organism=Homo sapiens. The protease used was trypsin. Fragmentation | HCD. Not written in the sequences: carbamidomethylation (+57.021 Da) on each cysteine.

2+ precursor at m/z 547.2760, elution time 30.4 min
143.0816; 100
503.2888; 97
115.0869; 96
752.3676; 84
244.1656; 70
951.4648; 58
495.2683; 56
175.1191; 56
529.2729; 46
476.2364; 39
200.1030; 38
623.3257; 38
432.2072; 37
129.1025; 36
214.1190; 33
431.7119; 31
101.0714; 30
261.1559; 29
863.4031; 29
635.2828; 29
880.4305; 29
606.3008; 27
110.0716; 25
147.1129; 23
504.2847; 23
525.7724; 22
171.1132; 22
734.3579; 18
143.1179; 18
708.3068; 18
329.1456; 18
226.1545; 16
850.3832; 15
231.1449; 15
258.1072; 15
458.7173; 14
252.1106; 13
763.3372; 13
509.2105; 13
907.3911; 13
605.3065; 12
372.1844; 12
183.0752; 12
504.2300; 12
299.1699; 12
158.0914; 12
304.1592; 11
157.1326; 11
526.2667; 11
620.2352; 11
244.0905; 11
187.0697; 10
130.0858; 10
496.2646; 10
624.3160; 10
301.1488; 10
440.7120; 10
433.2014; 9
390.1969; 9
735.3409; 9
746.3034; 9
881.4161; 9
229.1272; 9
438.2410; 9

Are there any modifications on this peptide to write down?
Yes. Mods: carbamylation on the N-terminus.

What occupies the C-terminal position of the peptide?
That is lysine (K).

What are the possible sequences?
- [+43.0058]-VAQEQGGHPK | 99%

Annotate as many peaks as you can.
143.0816: b1; 115.0869: a1; 752.3676: y7; 244.1656: y2; 951.4648: y9; 495.2683: y5; 476.2364: y9(2+); 200.1030: int. AQ; 623.3257: y6; 432.2072: y8-17(2+); 129.1025: y1-18; 214.1190: b2; 431.7119: y8-18(2+); 101.0714: immonium Q; 863.4031: y8-17; 880.4305: y8; 606.3008: y6-17; 110.0716: immonium H; 147.1129: y1; 734.3579: y7-18; 329.1456: int. AQE; 226.1545: y2-18; 850.3832: b8; 258.1072: int. QE; 252.1106: int. GGH; 130.0858: y1-17; 735.3409: y7-17

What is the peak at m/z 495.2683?
The ion at m/z 495.2683 is y5, corresponding to the last 5 residues (GGHPK), charge 1+.

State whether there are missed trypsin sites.
There are none.